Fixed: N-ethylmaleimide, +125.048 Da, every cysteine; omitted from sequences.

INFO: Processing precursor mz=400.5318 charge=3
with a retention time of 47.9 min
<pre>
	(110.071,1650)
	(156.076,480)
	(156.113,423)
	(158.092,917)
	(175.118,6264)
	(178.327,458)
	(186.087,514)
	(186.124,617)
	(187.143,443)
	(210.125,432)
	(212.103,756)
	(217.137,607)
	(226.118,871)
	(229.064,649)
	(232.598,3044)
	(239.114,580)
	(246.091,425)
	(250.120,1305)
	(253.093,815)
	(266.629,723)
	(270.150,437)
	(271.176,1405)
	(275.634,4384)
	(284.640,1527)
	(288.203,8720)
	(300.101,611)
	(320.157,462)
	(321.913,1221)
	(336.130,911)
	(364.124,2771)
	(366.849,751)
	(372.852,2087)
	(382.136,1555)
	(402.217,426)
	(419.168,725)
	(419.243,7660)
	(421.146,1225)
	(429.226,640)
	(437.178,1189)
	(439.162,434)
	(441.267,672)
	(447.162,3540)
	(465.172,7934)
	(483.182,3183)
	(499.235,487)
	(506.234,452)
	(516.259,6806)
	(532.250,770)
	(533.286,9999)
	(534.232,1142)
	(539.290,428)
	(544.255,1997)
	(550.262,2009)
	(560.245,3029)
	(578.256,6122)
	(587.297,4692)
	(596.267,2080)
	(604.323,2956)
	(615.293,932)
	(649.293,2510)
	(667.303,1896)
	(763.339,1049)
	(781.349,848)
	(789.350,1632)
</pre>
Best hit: EDHTLANMLR (confidence 0.99)
Mods: none; Mass error: -2.4 ppm; Backbone bonds with an ion: 7 of 9; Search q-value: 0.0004; Measured neutral mass: 1198.574 Da; Residues whose order the peaks leave open: E1-H3
Identified fragments: 175.118 = y1 +R | 288.203 = y2 +L | 419.243 = y3 +M | 210.125 = y3++ | 533.286 = y4 +N | 604.323 = y5 +A | 382.136 = b3 +EDH | 483.182 = b4 +T | 596.267 = b5 +L | 667.303 = b6 +A | 781.349 = b7 +N | 158.092 = y1-NH3 | 271.176 = y2-NH3 | 402.217 = y3-NH3 | 516.259 = y4-NH3 | 587.297 = y5-NH3 | 364.124 = b3-H2O | 465.172 = b4-H2O | 578.256 = b5-H2O | 649.293 = b6-H2O | 763.339 = b7-H2O | 186.087 = AN internal | 239.114 = HT internal | 246.091 = NM internal | 253.093 = DH internal | 110.071 = immonium H

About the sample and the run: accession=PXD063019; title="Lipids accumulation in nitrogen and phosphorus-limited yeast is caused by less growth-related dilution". The study's record names Yarrowia lipolytica and Rhodotorula toruloides. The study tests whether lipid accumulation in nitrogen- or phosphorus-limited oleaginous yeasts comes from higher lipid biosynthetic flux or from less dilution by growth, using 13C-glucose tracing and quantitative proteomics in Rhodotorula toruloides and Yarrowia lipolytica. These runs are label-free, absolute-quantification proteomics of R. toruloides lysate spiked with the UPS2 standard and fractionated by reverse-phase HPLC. Conditions of this sample: strain: IFO0880; material: cells; method: label-free data-dependent acquisition, Orbitrap Fusion Lumos. Peptides were produced with trypsin as the protease. Fragmentation method: HCD.